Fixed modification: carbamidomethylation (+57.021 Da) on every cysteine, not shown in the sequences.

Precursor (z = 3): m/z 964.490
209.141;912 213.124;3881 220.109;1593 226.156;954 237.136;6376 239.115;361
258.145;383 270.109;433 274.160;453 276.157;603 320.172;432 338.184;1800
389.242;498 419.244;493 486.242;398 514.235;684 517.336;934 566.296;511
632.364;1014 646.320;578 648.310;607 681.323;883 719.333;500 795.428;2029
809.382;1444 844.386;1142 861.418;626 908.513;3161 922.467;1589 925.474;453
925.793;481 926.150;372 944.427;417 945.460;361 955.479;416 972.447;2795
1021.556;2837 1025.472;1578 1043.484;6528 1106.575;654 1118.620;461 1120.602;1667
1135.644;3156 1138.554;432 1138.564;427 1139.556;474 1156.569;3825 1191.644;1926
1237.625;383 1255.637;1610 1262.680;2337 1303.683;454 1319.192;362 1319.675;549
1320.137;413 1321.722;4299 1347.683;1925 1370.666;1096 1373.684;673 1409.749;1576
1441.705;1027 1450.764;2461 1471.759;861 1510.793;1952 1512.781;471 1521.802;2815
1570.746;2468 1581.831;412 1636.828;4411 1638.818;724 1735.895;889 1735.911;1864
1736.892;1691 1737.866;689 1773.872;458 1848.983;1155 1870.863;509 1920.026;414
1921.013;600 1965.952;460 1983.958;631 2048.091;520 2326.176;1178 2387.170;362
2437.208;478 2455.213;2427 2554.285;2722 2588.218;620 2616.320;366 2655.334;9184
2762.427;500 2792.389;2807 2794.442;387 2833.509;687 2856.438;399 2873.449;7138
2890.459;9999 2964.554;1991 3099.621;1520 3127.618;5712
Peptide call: VHTVEDYQAIVDAEWNILYDKLEK
Posterior probability: 99%
Modified residues: none
Molecular formula: C132H199N31O42
Protein: T-complex protein 1 subunit eta (CCT7, Q99832)
Protein's organism: Homo sapiens
Measured neutral mass: 2890.448 Da
Residues whose order the peaks leave open: E23-K24
Assignments: 209.141 -> a2+; 237.136 -> b2+; 239.115 -> internal-HT; 258.145 -> y2-H2O+; 276.157 -> y2+; 320.172 -> b3-H2O+; 338.184 -> b3+; 389.242 -> y3+; 419.244 -> b4-H2O+; 517.336 -> y4+; 566.296 -> b5+; 632.364 -> y5+; 681.323 -> b6+; 795.428 -> y6+; 844.386 -> b7+; 908.513 -> y7+; 972.447 -> b8+; 1025.472 -> b9-H2O+; 1043.484 -> b9+; 1118.620 -> y9-NH3+; 1135.644 -> y9+; 1138.554 -> b10-H2O+; 1139.556 -> b10-H2O+ isotope; 1156.569 -> b10+; 1237.625 -> b11-H2O+; 1255.637 -> b11+; 1321.722 -> y10+; 1370.666 -> b12+; 1441.705 -> b13+; 1450.764 -> y11+; 1521.802 -> y12+; 1570.746 -> b14+; 1636.828 -> y13+; 1735.895 -> y14+; 1736.892 -> y14+ isotope; 1848.983 -> y15+; 1870.863 -> b16+; 1920.026 -> y16+; 1965.952 -> b17-H2O+; 1983.958 -> b17+; 2048.091 -> y17+; 2326.176 -> y19+; 2437.208 -> y20-H2O+; 2455.213 -> y20+; 2554.285 -> y21+; 2616.320 -> b22+; 2655.334 -> y22+; 2792.389 -> y23+

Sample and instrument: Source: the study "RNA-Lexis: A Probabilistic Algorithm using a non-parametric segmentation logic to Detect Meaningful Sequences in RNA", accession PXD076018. The material is from Homo sapiens. Protein cleavage by trypsin. Tandem mass spectra were obtained on Orbitrap Exploris 480. Fragment peaks have been charge-reduced to 1+ wherever their charge could be determined.